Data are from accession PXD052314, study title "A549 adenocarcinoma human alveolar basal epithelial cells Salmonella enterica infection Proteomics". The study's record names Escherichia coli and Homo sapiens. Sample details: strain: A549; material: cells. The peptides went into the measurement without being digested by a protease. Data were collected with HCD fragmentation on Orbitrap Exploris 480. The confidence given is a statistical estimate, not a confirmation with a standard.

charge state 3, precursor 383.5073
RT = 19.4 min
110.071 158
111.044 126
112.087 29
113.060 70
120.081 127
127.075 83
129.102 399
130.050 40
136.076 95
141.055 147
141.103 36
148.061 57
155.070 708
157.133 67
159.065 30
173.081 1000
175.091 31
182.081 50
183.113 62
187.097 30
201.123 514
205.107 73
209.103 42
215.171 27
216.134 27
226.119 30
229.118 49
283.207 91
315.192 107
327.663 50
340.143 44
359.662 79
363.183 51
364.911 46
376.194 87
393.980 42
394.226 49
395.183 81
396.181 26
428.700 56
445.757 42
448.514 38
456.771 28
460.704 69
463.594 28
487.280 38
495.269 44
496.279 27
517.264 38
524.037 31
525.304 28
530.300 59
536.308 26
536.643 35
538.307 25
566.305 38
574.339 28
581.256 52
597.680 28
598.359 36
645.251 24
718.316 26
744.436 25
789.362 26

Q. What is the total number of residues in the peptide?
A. Its length is 10 residues.

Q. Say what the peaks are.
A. 110.071 is immonium H; 130.050 is y1-H2O; 148.061 is y1; 201.123 is a2; 209.103 is y4-NH3 2+; 229.118 is b2; 327.663 is y6-CH4SO 2+; 340.143 is int MAH; 359.662 is y6 2+; 363.183 is y3; 395.183 is y7 2+; 428.700 is y8-CH4SO 2+; 460.704 is y8 2+; 517.264 is y5-CH4SO; 581.256 is y5; 718.316 is y6; 789.362 is y7

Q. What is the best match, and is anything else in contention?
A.
1) DLMAHM(ox)ASKE (prob. 0.99)